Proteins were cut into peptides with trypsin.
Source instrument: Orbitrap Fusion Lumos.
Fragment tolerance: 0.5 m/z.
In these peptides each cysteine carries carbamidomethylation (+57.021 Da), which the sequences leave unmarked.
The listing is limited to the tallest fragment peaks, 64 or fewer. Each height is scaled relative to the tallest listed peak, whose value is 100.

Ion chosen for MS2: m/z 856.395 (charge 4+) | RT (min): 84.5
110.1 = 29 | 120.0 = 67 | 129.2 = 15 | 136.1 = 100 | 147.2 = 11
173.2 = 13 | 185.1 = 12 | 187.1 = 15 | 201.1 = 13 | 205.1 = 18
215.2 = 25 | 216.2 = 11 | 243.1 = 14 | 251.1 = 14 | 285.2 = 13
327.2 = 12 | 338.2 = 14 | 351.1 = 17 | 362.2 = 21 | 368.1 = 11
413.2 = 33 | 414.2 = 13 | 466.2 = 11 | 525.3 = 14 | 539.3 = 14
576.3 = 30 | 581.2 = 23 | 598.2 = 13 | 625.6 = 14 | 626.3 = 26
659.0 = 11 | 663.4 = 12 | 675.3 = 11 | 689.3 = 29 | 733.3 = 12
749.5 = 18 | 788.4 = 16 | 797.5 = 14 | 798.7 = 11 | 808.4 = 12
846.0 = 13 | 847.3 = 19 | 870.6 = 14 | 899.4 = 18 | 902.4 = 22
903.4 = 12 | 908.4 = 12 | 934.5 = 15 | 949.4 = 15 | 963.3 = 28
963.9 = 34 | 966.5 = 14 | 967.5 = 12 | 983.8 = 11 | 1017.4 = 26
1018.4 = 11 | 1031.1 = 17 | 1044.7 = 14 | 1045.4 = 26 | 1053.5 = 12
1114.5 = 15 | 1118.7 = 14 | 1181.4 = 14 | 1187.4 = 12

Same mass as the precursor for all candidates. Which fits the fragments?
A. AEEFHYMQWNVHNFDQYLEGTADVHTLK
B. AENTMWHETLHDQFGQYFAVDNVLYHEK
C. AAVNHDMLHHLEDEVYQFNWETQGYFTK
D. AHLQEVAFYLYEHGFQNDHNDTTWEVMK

Answer: B (AENTMWHETLHDQFGQYFAVDNVLYHEK).

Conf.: very high
Explained peaks: Imm-H at 110.1 | Imm-F at 120.0 | Imm-Y at 136.1 | y_1 at 147.2 | b_2 at 201.1 | y_3 at 413.2 | y_3+i at 414.2 | y_4 at 576.3 | y_5 at 689.3 | b_6 or b_12(2+) at 733.3 | y_12(2+) at 749.5 | y_6 at 788.4 | b_13(2+) at 797.5 | b_15(2+) at 899.4 | y_7 at 902.4 | y_7+i at 903.4 | b_16(2+) at 963.3 | y_8 at 1017.4 | y_8+i at 1018.4 | b_17(2+) at 1045.4 | b_18(2+) at 1118.7 | y_10 at 1187.4